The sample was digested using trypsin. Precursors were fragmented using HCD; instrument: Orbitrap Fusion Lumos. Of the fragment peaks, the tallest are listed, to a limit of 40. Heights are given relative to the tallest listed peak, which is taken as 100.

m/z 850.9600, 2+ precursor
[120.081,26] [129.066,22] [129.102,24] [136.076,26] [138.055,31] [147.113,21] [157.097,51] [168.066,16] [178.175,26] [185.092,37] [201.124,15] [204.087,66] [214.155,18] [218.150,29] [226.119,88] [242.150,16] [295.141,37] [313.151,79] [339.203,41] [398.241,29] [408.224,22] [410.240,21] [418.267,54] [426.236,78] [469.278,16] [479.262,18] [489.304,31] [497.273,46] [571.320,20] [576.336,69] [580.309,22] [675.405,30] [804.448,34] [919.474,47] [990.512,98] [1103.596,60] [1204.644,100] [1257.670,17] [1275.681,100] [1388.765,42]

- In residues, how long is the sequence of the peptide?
  Residues: 17.

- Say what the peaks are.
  {"y1 +K": 147.11, "y2 +A": 218.15, "y4 +SL": 418.27, "y5 +A": 489.30, "y6 +S": 576.34, "y7 +V": 675.41, "y8 +E": 804.45, "y9 +D": 919.47, "y10 +A": 990.51, "y11 +L": 1103.60, "y12 +T": 1204.64, "y13 +A": 1275.68, "y14 +L": 1388.77, "b2 +SP": 185.09, "b3 +Q": 313.15, "b4 +L": 426.24, "b5 +A": 497.27, "y1-H2O": 129.10, "y2-NH3": 201.12, "y13-H2O": 1257.67, "b3-H2O": 295.14, "b4-H2O": 408.22, "b5-H2O": 479.26, "b6-H2O": 580.31, "a2": 157.10, "a4": 398.24, "a5": 469.28, "internal-QL-CO": 214.16, "internal-PQ": 226.12, "internal-QL": 242.15, "internal-PQL": 339.20, "internal-PQLA": 410.24}

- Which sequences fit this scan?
  SPQLATLADEVSASLAK
Match confidence: confident

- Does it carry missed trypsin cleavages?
  No missed cleavages.

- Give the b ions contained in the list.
  b2, b3, b4 and b5.

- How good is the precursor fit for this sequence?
  The mass error is +3.7 ppm, as the calculated m/z is 850.9569.

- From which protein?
  Microtubule-associated protein tau (MAPT, P10636, Homo sapiens), residues 739 to 755; it is shared, with other genes numbering 3.